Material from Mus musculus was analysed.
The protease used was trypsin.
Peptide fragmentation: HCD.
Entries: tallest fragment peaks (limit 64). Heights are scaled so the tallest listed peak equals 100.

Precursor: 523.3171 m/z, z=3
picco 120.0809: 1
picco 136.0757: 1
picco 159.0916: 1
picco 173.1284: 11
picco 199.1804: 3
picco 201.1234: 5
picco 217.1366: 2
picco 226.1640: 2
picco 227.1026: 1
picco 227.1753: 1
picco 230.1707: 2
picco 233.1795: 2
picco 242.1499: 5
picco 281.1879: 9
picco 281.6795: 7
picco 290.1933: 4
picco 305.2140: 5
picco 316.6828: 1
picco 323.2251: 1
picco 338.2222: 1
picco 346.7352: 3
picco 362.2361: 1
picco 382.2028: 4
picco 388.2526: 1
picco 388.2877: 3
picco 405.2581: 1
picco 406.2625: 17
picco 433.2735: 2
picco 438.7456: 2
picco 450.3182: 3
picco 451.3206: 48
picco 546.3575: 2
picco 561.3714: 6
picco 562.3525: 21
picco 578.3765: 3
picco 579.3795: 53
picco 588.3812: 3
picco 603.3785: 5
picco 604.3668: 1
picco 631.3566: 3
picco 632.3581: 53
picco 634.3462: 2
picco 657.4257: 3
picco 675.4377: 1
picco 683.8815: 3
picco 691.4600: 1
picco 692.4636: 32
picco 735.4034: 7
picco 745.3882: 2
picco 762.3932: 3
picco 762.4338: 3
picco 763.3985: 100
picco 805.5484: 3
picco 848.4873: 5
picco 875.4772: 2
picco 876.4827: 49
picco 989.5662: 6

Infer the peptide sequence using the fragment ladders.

Precursor record: m/z 523.3171 | charge 3+ | neutral mass 1566.929 Da.

y ladder, starting at 19.018 for water plus a proton, read from the C-terminus:
y1 451.3206: +432.3028 = K(+304.21)
y2 579.3795: +128.0589 = Q
y3 692.4636: +113.0841 = L/I
y4 805.5484: +113.0848 = L/I
Remaining mass between the last y ion and MH+: 762.39 = a gap, left open

b series read N-terminus first; origin at a proton (1.007):
b1 406.2625: +405.2552 = T with the terminal +304.21
b3 632.3581: +226.0956 = a gap, perhaps E + P
b4 763.3985: +131.0404 = M
b5 876.4827: +113.0842 = L/I
b6 989.5662: +113.0835 = L/I
From the final b ion to the whole peptide (MH+ minus water): 560.36 = a gap, perhaps K(+304.21) + Q

So far the sequence reads (tmtpro)-T[gap 226.0956]MLLQK(tmtpro), with masses in place of the unread parts. L stands for leucine or isoleucine, which have the same mass.

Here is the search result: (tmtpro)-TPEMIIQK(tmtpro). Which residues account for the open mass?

Gap 226.0956 -> PE (226.095)
The whole peptide comes to 1566.930 Da, against 1566.929 measured.

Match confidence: 99%
Matched peaks: y1 (451.3206), y1^2 (226.1640), y2 (579.3795), y2^2 (290.1933), y3 (692.4636), y3^2 (346.7352), y4 (805.5484), b1 (406.2625), b3 (632.3581), b4 (763.3985), b5 (876.4827), b6 (989.5662), y2-H2O (561.3714), y2-NH3 (562.3525), y2-NH3^2 (281.6795), y3-NH3 (675.4377), y3-NH3^2 (338.2222), b4-H2O (745.3882), a3 (604.3668), a4 (735.4034), a5 (848.4873), internal II-CO (199.1804), internal PE (227.1026), internal II (227.1753), internal IQ (242.1499), cleaved tag (305.2140)